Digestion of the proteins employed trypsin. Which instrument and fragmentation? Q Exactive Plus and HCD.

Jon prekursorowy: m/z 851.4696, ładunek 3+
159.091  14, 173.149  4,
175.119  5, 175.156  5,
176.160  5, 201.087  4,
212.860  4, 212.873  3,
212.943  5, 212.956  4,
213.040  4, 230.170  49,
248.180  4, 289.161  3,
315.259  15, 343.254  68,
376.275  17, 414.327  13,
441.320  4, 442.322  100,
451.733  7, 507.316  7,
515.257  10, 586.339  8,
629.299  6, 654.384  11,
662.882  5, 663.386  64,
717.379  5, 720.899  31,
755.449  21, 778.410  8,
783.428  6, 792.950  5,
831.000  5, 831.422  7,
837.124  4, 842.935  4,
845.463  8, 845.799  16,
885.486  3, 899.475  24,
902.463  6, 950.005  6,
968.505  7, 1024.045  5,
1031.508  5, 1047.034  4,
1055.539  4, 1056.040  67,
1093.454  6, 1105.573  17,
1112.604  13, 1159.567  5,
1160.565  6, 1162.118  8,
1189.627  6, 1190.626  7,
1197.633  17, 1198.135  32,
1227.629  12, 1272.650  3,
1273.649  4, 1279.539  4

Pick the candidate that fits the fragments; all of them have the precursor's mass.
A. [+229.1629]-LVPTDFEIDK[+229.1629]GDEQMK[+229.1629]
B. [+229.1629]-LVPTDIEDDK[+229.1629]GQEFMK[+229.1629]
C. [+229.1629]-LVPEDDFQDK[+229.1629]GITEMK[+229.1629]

Answer: B, [+229.1629]-LVPTDIEDDK[+229.1629]GQEFMK[+229.1629].

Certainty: high
Identified fragments:
y1 376.275
y2 507.316
y3 654.384
y4 783.428
y6 968.505
y7 2+ 663.386
y8 2+ 720.899
y9 2+ 778.410
y10 2+ 842.935
y11 2+ 899.475
y14 2+ 1056.040
y15 2+ 1105.573
b1 343.254
b2 442.322
b5 755.449
b8 1112.604
b9 1227.629
b10 2+ 792.950
b12 2+ 885.486
b13 2+ 950.005
y14-H2O 2+ 1047.034
a1 315.259
a2 414.327
p-H2O 3+ 845.463
intact tag 230.170
p-H2O 3+ isotope 845.799
Likely co-fragmented peptide: [+229.1629]-GLGEMNAEQLWDTTM[+15.9949]NPENR, charge 3, m/z 851.07; its peaks: y1 175.119, y2 289.161, y4 515.257, b4 586.339, y5 629.299, b5 717.379, b6 831.422, b7 902.463, b8 1031.508, y9 1093.454, b9 1159.567, b10 1272.650, y10 1279.539